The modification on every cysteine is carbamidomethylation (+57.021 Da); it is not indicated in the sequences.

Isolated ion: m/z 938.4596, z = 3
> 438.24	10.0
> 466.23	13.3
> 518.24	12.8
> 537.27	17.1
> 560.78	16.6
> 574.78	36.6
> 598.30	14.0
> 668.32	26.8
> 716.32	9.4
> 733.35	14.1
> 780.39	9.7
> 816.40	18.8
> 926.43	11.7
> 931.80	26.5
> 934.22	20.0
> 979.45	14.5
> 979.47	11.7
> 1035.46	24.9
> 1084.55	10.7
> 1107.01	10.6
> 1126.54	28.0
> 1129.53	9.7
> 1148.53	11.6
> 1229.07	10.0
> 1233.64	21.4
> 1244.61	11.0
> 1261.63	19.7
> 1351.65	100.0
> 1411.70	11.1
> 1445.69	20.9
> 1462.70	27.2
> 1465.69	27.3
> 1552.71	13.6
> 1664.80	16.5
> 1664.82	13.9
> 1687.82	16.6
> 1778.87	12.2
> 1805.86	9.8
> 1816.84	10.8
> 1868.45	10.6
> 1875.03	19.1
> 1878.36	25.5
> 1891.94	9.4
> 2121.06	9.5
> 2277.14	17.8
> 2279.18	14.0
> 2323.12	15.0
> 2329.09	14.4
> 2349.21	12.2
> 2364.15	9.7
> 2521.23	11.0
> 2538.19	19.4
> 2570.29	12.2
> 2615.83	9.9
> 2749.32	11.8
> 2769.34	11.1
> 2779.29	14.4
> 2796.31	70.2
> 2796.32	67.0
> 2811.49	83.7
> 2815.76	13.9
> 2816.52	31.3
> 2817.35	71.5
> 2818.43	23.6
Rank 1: MKQSAM(ox)LDNLLSNPQFYFANEHAK (tentative) / M(ox)KQSAMLDNLLSNPQFYFANEHAK (speculative)
The fragments leave the site open.
Observed mass: 2812.357 Da
Matched peaks (top candidate):
- 598.30: y5+
- 816.40: y7+
- 979.45: y8+
- 1126.54: y9+
- 1351.65: y11+
- 1465.69: y12+
- 733.35: y12++
- 1552.71: y13+
- 1778.87: y15+
- 2121.06: y18+
- 1035.46: b9+
- 518.24: b9++
- 1148.53: b10+
- 574.78: b10++
- 1261.63: b11+
- 1462.70: b13+
- 780.39: b14++
- 1687.82: b15+
- 1084.55: b10-CH4SO+
- 1244.61: b11-NH3+
- 1445.69: b13-NH3+
- 1816.84: b16-H2O+
- 1233.64: a11+

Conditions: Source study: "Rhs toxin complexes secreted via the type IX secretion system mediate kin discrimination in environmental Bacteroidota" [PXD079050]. The specimen is from Chryseobacterium nematophagum. Conditions of this sample: material: culture supernatant (secreted proteins); time: overnight culture; extract: TCA precipitation. The enzyme used for digestion was trypsin. The instrument was timsTOF HT.